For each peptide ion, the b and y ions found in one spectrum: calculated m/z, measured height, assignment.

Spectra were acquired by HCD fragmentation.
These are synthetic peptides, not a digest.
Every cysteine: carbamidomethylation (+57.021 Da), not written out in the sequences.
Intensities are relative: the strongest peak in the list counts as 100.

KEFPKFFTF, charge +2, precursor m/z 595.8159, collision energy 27
166.086|44.17 <y1>
258.145|14.76 <b2>
267.134|72.12 <y2>
389.218|1.74 <b6^2>
405.213|55.81 <b3>
414.202|8.44 <y3>
462.753|8.88 <b7^2>
467.247|3.85 <y7^2>
502.266|7.82 <b4>
513.276|19.12 <b8^2>
561.271|4.58 <y4>
630.361|14.56 <b5>
689.366|14.54 <y5>
777.429|20.78 <b6>
786.419|100.00 <y6>
924.498|48.51 <b7>
933.487|98.10 <y7>
1025.546|17.71 <b8>
1062.530|44.17 <y8>

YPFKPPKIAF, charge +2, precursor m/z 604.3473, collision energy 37
166.086|37.43 <y1>
237.123|13.37 <y2>
261.123|20.70 <b2>
408.192|5.35 <b3>
478.302|3.93 <y4>
486.289|2.02 <b8^2>
522.816|3.08 <y9^2>
536.287|4.65 <b4>
575.355|10.98 <y5>
633.340|3.66 <b5>
672.408|100.00 <y6>
800.503|16.65 <y7>
858.487|2.21 <b7>
947.571|6.26 <y8>
971.571|3.52 <b8>
1044.624|2.31 <y9>

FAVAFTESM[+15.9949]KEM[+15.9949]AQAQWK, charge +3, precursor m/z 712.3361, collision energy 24
147.113|10.17 <y1>
219.113|63.87 <b2>
318.181|34.67 <b3>
333.192|8.18 <y2>
389.218|17.93 <b4>
461.251|2.21 <y3>
532.288|6.61 <y4>
536.287|6.45 <b5>
568.282|2.84 <y9^2>
641.800|3.86 <y10^2>
660.346|4.87 <y5>
685.316|23.68 <y11^2>
731.383|4.53 <y6>
749.837|20.97 <y12^2>
800.361|69.38 <y13^2>
873.895|81.30 <y14^2>
878.419|6.05 <y7>
909.413|100.00 <y15^2>
958.948|63.72 <y16^2>
994.466|15.89 <y17^2>

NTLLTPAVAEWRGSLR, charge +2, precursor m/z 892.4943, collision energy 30
175.119|51.56 <y1>
216.098|54.74 <b2>
329.182|70.02 <b3>
432.257|10.14 <y4>
442.266|11.61 <b4>
543.314|16.21 <b5>
621.341|63.48 <y11^2>
671.865|36.65 <y12^2>
728.407|11.72 <y13^2>
774.437|52.88 <y6>
974.517|15.91 <y8>
1241.675|100.00 <y11>
1342.723|30.96 <y12>

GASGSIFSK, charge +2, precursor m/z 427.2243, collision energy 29
129.066|47.61 <b2>
147.113|20.52 <y1>
216.098|8.92 <b3>
234.145|34.89 <y2>
273.119|0.81 <b4>
291.168|1.05 <y5^2>
360.151|1.52 <b5>
363.195|6.84 <y7^2>
381.213|43.68 <y3>
494.297|14.16 <y4>
581.329|30.35 <y5>
638.351|55.47 <y6>
725.383|100.00 <y7>

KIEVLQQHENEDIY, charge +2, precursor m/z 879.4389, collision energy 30
182.081|2.42 <y1>
242.186|4.41 <b2>
295.165|3.30 <y2>
371.229|5.57 <b3>
470.297|5.58 <b4>
488.782|2.44 <b8^2>
553.304|3.55 <b9^2>
583.381|6.15 <b5>
610.325|9.60 <b10^2>
674.846|13.89 <b11^2>
711.440|3.92 <b6>
732.360|100.00 <b12^2>
788.902|20.48 <b13^2>
839.499|5.81 <b7>
919.379|5.90 <y7>
976.557|5.12 <b8>
1219.643|1.82 <b10>
1288.580|2.44 <y10>
1348.686|1.85 <b11>
1463.713|3.15 <b12>

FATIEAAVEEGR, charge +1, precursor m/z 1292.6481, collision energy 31
175.119|32.98 <y1>
219.113|5.36 <b2>
232.140|70.80 <y2>
320.160|14.50 <b3>
361.183|63.96 <y3>
433.245|5.37 <b4>
490.226|16.08 <y4>
562.287|11.76 <b5>
589.294|8.42 <y5>
633.324|13.09 <b6>
660.331|14.72 <y6>
704.361|25.00 <b7>
731.368|100.00 <y7>
803.430|14.55 <b8>
860.411|8.75 <y8>
932.472|6.48 <b9>
973.495|8.15 <y9>
1074.543|9.86 <y10>